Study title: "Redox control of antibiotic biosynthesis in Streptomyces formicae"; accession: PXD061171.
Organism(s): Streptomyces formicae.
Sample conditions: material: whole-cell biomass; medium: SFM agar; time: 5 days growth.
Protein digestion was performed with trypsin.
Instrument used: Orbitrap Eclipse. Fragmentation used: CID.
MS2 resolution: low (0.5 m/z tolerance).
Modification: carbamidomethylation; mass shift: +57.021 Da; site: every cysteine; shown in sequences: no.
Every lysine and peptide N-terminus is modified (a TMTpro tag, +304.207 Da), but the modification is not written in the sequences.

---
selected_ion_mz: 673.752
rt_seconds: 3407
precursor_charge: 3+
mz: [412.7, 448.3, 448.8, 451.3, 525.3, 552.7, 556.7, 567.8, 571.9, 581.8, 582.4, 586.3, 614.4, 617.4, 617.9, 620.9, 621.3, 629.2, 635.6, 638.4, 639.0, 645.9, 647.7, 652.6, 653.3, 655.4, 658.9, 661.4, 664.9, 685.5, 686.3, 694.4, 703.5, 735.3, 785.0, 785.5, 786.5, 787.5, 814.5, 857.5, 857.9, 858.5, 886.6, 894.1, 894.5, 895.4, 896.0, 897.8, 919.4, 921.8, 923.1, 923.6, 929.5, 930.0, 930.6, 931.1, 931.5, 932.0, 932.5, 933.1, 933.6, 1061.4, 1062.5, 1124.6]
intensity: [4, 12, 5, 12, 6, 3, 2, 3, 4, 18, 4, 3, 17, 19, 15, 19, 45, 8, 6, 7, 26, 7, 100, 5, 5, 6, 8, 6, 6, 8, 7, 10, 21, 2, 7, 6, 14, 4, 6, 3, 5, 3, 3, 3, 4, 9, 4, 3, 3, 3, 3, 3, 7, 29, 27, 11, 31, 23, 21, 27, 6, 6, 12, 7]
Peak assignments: {"y(1)": 451.3, "y(2)": 614.4, "y(3)": 685.5, "y(4)": 786.5, "y(5)": 857.5, "y(8)": 1124.6, "y(10)^2": 814.5, "b(3)^2": 448.3, "b(6)^2": 581.8, "b(7)^2": 617.4, "b(9)^2": 703.5, "b(10)^2": 785.0, "b(8)-H2O^2": 658.9, "b(9)-H2O^2": 694.4, "y(4)+i": 787.5}
Interpretation: SKAPGLATAYK
Estimated probability: 99%
Calculated monoisotopic mass: 2018.2346 Da
Bonds covered: 7 of 10
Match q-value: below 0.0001
Source protein: VWFA domain-containing protein (KY5_4166c, A0A291QCI0)
Protein's organism: Streptomyces formicae
Neutral mass: 2018.234 Da
Residues the ladder does not order: K2-A3, P4-L6